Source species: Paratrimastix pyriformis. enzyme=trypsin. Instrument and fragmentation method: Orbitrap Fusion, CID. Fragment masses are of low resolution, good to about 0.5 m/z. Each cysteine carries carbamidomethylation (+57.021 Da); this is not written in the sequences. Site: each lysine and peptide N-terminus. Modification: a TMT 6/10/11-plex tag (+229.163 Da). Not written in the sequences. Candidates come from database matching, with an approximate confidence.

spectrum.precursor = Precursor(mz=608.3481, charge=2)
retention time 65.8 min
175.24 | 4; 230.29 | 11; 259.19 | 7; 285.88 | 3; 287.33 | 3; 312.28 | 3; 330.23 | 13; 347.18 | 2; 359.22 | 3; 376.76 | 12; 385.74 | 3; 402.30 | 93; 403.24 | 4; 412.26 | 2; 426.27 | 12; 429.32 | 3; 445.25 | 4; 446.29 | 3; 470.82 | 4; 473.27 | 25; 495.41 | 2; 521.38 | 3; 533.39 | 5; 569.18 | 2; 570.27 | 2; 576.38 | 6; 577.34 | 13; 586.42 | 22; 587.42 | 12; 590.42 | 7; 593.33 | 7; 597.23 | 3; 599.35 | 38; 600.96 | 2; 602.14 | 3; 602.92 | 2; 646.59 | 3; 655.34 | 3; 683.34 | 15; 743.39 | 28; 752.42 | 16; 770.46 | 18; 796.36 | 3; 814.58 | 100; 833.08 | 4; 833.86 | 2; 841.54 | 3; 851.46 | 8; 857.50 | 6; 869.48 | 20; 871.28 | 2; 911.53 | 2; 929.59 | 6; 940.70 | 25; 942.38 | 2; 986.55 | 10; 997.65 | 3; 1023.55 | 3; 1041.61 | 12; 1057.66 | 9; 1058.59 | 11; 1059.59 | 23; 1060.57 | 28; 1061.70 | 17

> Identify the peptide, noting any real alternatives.
GDAPLSVATR - 99%

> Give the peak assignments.
y1 (175.24); y3 (347.18); y5 (533.39); y7 (743.39); y8 (814.58); y9 (929.59); b1 (287.33); b2 (402.30); b3 (473.27); b5 (683.34); b6 (770.46); b7 (869.48); b8 (940.70); b9 (1041.61); y3-17 (330.23); y4-17 (429.32); y9-18 (911.53); b6-18 (752.42); b7-18 (851.46); b9-18 (1023.55); a3 (445.25); a7 (841.54); precursor-18(2+) (599.35); b2 M+1 (403.24)